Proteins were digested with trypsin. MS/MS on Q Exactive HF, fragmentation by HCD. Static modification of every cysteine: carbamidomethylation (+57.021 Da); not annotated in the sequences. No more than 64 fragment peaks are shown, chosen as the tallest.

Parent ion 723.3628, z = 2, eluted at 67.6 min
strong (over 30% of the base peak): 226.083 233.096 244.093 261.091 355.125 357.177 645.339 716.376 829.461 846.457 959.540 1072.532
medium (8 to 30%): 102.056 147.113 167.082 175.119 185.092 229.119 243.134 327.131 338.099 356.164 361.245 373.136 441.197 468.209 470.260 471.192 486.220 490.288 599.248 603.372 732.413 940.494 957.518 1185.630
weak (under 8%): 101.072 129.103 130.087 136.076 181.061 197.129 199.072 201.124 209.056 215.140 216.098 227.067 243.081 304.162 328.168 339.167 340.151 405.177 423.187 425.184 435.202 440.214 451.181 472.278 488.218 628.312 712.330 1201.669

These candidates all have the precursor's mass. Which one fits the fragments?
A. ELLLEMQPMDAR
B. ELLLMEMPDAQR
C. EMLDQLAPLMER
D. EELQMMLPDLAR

Choice C, EMLDQLAPLMER.

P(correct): 99%
Matched peaks:
175.119  y1
304.162  y2
435.202  y3
645.339  y5
716.376  y6
829.461  y7
957.518  y8
1185.630  y10
261.091  b2
628.312  y5-NH3
940.494  y8-NH3
470.260  y8-H2O^2
243.081  b2-H2O
356.164  b3-H2O
471.192  b4-H2O
599.248  b5-H2O
712.330  b6-H2O
102.056  a1
233.096  a2
201.124  int. LD-CO
229.119  int. LD
357.177  int. LDQ
488.218  int. MLDQ
101.072  imm. Q
Probable second peptide in the scan: ENELLNEIETLK, 2+, precursor 722.88. Ions: y1 147.113, b2 244.093, y3 361.245, b3 373.136, b4 486.220, y4 490.288, y5 603.372, y6 732.413, y7 846.457, y8 959.540, y10 1201.669